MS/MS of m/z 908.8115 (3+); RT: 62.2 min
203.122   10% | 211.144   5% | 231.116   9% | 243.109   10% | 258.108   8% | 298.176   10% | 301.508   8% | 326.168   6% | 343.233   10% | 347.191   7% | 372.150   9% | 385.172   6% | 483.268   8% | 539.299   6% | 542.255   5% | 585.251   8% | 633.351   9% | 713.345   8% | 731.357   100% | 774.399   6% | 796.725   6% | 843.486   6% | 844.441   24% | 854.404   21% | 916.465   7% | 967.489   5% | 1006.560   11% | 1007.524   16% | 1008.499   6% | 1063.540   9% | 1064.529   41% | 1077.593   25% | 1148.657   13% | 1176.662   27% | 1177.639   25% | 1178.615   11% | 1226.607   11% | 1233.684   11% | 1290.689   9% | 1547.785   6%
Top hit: VMVFRPLYAVGGQELGYLPGTEAEK (secure, 99%)
Elemental formula: C125H194N30O36S | Calculated monoisotopic mass: 2723.3993 Da | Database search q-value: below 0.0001 | Species: Streptomyces peucetius | Neutral mass: 2723.413 Da
Labelled peaks: y3 (347.191), y7 (731.357), y8 (844.441), y9 (1007.524), y10 (1064.529), b2 (231.116), b5 (633.351), b7 (843.486), b8 (1006.560), b9 (1077.593), b9(2+) (539.299), b10 (1176.662), b11 (1233.684), b12 (1290.689), b14 (1547.785), b14(2+) (774.399), y7-H2O (713.345), a2 (203.122), a10 (1148.657), int. PL (211.144), int. GGQ (243.109), int. QE (258.108), int. GGQE (372.150), int. PGTE (385.172), int. PGTEAE (585.251)

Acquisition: In terms of species, the sample is from Streptomyces peucetius subsp. caesius. Proteins were subjected to digestion with trypsin. Spectra were acquired by HCD fragmentation; the instrument was Q Exactive HF.